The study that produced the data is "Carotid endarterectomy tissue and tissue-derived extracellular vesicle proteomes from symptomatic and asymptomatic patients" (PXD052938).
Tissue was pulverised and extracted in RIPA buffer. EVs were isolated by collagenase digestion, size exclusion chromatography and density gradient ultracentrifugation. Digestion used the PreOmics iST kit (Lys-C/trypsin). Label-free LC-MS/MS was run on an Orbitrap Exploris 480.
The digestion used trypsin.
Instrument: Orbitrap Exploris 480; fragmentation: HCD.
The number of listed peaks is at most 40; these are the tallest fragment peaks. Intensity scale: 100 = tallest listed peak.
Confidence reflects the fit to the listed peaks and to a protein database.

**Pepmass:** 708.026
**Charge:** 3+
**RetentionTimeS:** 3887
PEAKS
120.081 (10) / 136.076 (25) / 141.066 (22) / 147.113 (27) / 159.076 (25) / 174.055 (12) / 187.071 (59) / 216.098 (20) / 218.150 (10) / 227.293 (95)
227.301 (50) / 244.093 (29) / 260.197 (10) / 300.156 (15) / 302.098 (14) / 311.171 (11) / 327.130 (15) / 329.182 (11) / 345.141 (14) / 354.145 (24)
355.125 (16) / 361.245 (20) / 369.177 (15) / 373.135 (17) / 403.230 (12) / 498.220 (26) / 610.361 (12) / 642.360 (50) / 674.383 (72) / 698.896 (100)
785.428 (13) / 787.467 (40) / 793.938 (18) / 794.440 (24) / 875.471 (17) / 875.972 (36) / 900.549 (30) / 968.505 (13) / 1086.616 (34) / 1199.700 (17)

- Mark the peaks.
  y1 = 147.113, y2 = 260.197, y3 = 361.245, y11++ = 642.360, y12++ = 698.896, y13++ = 793.938, y14++ = 875.471, y16++ = 968.505, b2 = 187.071, b3 = 244.093, b4 = 373.135, y11-CH4SO++ = 610.361, y13-NH3++ = 785.428, b4-H2O = 355.125, a2 = 159.076, a3 = 216.098, a4 = 345.141, int. DGE = 302.098, int. YW(+3.99) = 354.145, Imm-Y = 136.076, y13++ 13C = 794.440

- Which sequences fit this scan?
  ADGEYW(+3.99)LGLQNM(+15.99)HLLTLK (prob. 90%)

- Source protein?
  Microfibril-associated glycoprotein 4 (MFAP4, P55083), residues 106 to 123.